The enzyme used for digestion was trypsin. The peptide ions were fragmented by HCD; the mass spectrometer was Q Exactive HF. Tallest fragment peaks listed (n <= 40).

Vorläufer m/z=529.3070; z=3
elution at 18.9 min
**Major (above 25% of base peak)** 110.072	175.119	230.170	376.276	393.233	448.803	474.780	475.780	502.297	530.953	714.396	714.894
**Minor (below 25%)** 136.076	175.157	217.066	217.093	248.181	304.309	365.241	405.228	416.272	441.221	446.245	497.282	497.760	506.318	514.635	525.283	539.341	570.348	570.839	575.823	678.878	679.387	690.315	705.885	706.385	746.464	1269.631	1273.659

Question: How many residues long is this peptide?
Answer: The peptide has 7 residues.

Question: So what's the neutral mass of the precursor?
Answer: M = (m/z − 1.00728) × 3 = 1584.899 Da.

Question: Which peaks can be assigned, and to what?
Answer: 376.276 y1 +K[+229.1629], 539.341 y2 +Y, 448.803 y3++ +K[+229.1629], 506.318 y4++ +D, 570.839 y5++ +E, 446.245 b2 +[+229.1629]-TD, 690.315 b4 +ED, 136.076 immonium Y, 230.170 tag ion

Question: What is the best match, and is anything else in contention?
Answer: [+229.1629]-TDEDK[+229.1629]YK[+229.1629] 99%

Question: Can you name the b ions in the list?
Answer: b2 and b4.

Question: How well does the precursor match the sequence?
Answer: From the calculated m/z, 529.3062, an error of +1.5 ppm follows.

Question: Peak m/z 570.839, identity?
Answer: The annotation at m/z 570.839 is y5++, which stands for the last 5 residues (EDKYK), charge 2+.